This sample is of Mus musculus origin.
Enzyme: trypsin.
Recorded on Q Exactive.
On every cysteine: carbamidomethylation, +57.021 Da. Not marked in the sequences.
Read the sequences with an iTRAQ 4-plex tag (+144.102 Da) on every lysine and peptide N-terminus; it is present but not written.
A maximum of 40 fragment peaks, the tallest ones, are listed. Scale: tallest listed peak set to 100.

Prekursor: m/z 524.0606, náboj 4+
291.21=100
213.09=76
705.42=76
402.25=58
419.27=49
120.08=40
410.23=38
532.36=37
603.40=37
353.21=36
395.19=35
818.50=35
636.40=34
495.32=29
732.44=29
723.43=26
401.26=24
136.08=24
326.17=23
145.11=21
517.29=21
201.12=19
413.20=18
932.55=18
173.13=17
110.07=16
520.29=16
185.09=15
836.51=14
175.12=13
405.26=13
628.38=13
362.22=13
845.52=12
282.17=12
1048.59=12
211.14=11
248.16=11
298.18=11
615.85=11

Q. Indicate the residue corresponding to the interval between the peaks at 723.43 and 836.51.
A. It works out to 113.08, which fits leucine or isoleucine (L/I) (residue mass 113.08).

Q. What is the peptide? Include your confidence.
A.
* HAGLLSLPDISLEALQK (confident, 99%)

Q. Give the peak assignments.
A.
* 291.21 = y1+
* 213.09 = int PD
* 705.42 = b6-H2O+
* 402.25 = y2-NH3+
* 419.27 = y2+
* 410.23 = b3+
* 532.36 = y3+
* 603.40 = y4+
* 818.50 = b7-H2O+
* 636.40 = b5+
* 732.44 = y5+
* 723.43 = b6+
* 401.26 = y2-H2O+
* 326.17 = int LPD
* 145.11 = tag ion
* 201.12 = int LS
* 413.20 = int SLPD
* 932.55 = y7+
* 173.13 = int LS-CO
* 110.07 = imm(H)
* 185.09 = int PD-CO
* 836.51 = b7+
* 362.22 = b6++
* 845.52 = y6+
* 282.17 = b1+
* 1048.59 = b9+
* 211.14 = int LP
* 298.18 = int SLP
* 615.85 = b11-H2O++

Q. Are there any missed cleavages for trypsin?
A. Missed sites: 0.

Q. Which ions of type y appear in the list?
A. y1, y2, y3, y4, y5, y6 and y7.

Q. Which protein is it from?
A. Interferon-inducible GTPase 5 (Irgc, Q8C262), residues 241 to 257.